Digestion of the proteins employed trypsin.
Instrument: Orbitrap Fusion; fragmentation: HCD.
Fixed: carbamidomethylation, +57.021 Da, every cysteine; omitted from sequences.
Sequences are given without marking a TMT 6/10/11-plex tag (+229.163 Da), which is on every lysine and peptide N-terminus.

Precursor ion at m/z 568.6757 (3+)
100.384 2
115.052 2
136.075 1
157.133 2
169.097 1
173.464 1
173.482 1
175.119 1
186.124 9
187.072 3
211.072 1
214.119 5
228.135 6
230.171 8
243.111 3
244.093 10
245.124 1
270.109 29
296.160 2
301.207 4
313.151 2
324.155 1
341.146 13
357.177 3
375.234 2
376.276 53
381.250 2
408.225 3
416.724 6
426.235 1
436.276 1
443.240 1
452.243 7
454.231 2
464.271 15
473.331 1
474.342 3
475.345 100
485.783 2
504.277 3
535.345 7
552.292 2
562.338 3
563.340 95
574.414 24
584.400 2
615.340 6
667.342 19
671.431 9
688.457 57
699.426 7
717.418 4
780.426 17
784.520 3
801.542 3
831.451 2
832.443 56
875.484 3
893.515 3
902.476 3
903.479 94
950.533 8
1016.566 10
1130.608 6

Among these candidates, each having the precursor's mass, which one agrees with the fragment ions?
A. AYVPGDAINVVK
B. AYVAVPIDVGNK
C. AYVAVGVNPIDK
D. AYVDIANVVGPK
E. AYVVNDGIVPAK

Answer: A (AYVPGDAINVVK). Tally of matched b and y ions: 13 for A, 4 for B, 4 for C, 5 for D and 4 for E.

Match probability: 99%
Fragment ions:
136.075  immonium Y
186.124  NV-CO internal
187.072  DA internal
214.119  NV internal
228.135  IN internal
230.171  cleaved tag
244.093  GDA internal
270.109  PGD internal
301.207  b1
341.146  PGDA internal
357.177  GDAI internal
376.276  y1
436.276  a2
454.231  PGDAI internal
464.271  b2
475.345  y2
535.345  a3
562.338  y9-H2O 2+
563.340  b3
574.414  y3
671.431  y4-NH3
688.457  y4
717.418  b5
784.520  y5-NH3
801.542  y5
832.443  b6
875.484  a7
903.479  b7
1016.566  b8
1130.608  b9